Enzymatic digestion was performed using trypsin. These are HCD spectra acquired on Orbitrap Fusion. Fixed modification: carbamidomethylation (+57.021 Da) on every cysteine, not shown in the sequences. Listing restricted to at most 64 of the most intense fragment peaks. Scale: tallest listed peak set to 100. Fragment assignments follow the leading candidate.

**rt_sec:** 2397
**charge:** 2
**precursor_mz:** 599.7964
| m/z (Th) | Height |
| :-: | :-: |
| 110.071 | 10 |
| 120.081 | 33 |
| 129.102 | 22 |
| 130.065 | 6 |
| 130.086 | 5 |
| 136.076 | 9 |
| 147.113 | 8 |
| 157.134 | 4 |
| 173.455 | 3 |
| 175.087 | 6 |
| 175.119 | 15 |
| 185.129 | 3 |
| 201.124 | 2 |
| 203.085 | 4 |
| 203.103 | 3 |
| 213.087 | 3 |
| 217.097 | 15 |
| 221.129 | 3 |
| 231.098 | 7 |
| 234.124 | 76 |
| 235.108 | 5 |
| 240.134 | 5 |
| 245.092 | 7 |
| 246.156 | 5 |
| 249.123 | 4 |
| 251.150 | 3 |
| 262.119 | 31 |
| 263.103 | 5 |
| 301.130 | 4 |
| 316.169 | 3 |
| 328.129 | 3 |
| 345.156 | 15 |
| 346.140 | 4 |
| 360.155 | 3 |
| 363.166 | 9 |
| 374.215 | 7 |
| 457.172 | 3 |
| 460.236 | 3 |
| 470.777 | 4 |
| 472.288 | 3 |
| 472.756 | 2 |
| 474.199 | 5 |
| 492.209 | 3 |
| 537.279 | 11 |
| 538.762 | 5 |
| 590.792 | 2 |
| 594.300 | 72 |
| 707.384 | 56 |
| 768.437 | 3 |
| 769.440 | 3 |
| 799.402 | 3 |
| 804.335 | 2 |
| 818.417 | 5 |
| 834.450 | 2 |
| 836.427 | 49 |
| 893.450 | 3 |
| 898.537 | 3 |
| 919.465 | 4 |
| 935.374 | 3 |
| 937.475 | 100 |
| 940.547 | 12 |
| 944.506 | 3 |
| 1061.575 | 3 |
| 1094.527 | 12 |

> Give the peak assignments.
120.081 immonium F, 136.076 immonium Y, 175.119 y1, 203.103 internal TE-CO, 213.087 internal TE-H2O, 221.129 internal FT-CO, 231.098 internal TE, 234.124 a2, 245.092 b2-NH3, 246.156 y2, 249.123 internal FT, 262.119 b2, 345.156 b3-H2O, 346.140 b3-NH3, 363.166 b3, 374.215 y3, 460.236 y8-H2O++, 474.199 b4-H2O, 492.209 b4, 537.279 y4, 590.792 p-H2O++, 594.300 y5, 707.384 y6, 818.417 y7-H2O, 836.427 y7, 919.465 y8-H2O, 937.475 y8

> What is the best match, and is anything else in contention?
#1 NFTELGYQAR 0.99

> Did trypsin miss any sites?
No.

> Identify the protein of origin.
Phosphate starvation-inducible protein PhoH (CFH80_08760, A0A2D3W9C0, Sulfurospirillum cavolei), residues 48 to 57 (not unique: other genes encoding it, 1).

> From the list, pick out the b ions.
b2, b3 and b4.